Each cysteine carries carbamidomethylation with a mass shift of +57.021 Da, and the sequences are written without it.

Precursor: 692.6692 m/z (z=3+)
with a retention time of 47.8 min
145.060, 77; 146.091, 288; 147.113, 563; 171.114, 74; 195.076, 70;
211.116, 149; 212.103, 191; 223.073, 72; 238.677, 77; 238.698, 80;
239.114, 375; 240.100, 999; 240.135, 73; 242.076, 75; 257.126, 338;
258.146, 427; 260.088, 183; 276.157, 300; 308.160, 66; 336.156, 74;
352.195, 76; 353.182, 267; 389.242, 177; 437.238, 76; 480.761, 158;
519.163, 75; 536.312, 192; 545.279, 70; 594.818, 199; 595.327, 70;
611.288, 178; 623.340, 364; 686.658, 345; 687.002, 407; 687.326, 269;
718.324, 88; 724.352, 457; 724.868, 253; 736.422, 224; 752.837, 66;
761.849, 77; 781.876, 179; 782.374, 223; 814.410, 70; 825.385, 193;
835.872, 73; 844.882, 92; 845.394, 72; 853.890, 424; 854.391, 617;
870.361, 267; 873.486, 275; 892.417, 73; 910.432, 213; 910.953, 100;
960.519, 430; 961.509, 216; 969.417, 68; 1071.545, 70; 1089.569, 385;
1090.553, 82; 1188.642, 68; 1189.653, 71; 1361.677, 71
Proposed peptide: QQLGSDSGDVESHLSFLEK (high, 99%)
Elemental formula: C88H138N24O34
Mass error: +2.4 ppm
Matched intensity: 81%
Protein match: Apolipoprotein A-IV (Apoa4, P02651)
Organism: Rattus norvegicus
Observed mass: 2074.986 Da
Order not fixed by the main ion series: S7-D9
Identified fragments: 145.060 internal GS, 147.113 y1, 171.114 internal LG, 239.114 b2-H2O, 240.100 b2-NH3, 242.076 internal GSD-H2O, 257.126 b2, 258.146 y2-H2O, 260.088 internal GSD, 276.157 y2, 352.195 b3-H2O, 353.182 b3-NH3, 389.242 y3, 437.238 y7 2+, 480.761 y8 2+, 536.312 y4, 545.279 y9 2+, 594.818 y10 2+, 611.288 b6-H2O, 623.340 y5, 686.658 prec-H2O 3+, 687.002 prec-NH3 3+, 718.324 b14-H2O 2+, 724.352 y13 2+, 736.422 y6, 761.849 b15-H2O 2+, 781.876 y14 2+, 782.374 y14 2+ 13C, 825.385 y15 2+, 835.872 b16-NH3 2+, 844.882 y16-H2O 2+, 845.394 y16-NH3 2+, 853.890 y16 2+, 854.391 y16 2+ 13C, 870.361 b9-H2O, 873.486 y7, 892.417 b17-NH3 2+, 910.432 y17 2+, 960.519 y8, 969.417 b10-H2O, 1071.545 y9-H2O, 1089.569 y9, 1188.642 y10, 1189.653 y10 13C

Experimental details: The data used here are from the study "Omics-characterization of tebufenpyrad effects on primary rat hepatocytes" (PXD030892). Sample: Rattus norvegicus. Experimental condition: treatment: vehicle (DMSO); dose: 0 µM (1% DMSO); time: 24 h. The proteins had been digested by trypsin. The measurements were made on Q Exactive.